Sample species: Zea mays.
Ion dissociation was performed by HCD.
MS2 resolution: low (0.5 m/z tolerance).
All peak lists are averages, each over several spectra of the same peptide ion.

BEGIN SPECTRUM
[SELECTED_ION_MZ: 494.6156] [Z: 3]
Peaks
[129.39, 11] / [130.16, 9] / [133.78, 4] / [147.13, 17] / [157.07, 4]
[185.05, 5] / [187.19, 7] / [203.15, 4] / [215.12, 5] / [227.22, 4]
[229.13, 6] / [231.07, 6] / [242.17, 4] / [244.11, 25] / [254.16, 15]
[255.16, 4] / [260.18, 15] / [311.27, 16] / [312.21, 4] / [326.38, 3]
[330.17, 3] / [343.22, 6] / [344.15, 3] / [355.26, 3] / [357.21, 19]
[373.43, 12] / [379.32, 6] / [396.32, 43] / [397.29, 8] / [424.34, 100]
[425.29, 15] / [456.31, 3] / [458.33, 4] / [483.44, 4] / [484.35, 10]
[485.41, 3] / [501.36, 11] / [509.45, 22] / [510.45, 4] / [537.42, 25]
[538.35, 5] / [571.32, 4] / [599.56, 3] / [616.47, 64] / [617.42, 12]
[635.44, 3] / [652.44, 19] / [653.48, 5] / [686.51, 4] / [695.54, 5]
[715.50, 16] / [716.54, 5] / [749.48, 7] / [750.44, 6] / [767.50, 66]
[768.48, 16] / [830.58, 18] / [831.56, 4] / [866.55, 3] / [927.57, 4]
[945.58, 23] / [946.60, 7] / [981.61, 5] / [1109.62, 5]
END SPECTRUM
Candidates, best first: {"RPGLIDDVDQLLK": "high, 99%"}
PTMs: none
Monoisotopic mass: 1480.8249 Da
Bond coverage: 11 of 12
Residues whose order the peaks leave open: R1-P2
Annotated peaks: y1 (147.13) | y3++ (187.19) | b2 (254.16) | y2 (260.18) | b3 (311.27) | y3 (373.43) | a4 (396.32) | b4 (424.34) | b4 iso1 (425.29) | y4-H2O (483.44) | y4-NH3 (484.35) | y4-NH3 iso1 (485.41) | y4 (501.36) | a5 (509.45) | b5 (537.42) | b5 iso1 (538.35) | y5 (616.47) | y5 iso1 (617.42) | b6-NH3 (635.44) | b6 (652.44) | b6 iso1 (653.48) | y6 (715.50) | y6 iso1 (716.54) | b7-H2O (749.48) | b7 (767.50) | b7 iso1 (768.48) | y7 (830.58) | y7 iso1 (831.56) | b8 (866.55) | y8-H2O (927.57) | y8 (945.58) | y8 iso1 (946.60) | b9 (981.61) | b10 (1109.62)